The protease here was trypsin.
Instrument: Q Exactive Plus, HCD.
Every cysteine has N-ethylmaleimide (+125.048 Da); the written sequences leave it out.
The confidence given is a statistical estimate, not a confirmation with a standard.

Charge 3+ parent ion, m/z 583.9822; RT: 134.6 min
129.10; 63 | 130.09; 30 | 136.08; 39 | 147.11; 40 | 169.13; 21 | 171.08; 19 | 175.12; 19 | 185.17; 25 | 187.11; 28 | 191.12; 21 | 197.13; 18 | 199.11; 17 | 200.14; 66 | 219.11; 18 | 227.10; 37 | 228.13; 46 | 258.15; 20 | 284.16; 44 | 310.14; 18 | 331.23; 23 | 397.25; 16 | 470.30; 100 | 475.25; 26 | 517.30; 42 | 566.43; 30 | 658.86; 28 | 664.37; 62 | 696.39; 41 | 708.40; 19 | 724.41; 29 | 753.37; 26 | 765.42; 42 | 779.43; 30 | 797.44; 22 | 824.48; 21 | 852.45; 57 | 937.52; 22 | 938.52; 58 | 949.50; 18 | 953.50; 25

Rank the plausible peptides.
KELVPETTSTFADLAK, probability 0.99

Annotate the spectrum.
129.10,y1-H2O
130.09,y1-NH3
147.11,y1
169.13,internal-VP-CO
191.12,internal-FA-CO
197.13,internal-VP
199.11,internal-PE-CO
200.14,y2-H2O
219.11,internal-FA
227.10,internal-PE
258.15,b2
331.23,y3
470.30,b4
517.30,y5
664.37,y6
696.39,b6
765.42,y7
779.43,b7-H2O
797.44,b7
852.45,y8
953.50,y9

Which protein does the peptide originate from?
E3 SUMO-protein ligase RanBP2 (Nup358, A0A0B4K7J2), residues 2456 to 2471.

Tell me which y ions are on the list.
y1, y3, y5, y6, y7, y8 and y9.

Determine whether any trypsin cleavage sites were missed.
1, namely after K1.

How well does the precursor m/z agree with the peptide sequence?
The deviation from the calculated m/z of 583.9805 is +2.9 ppm.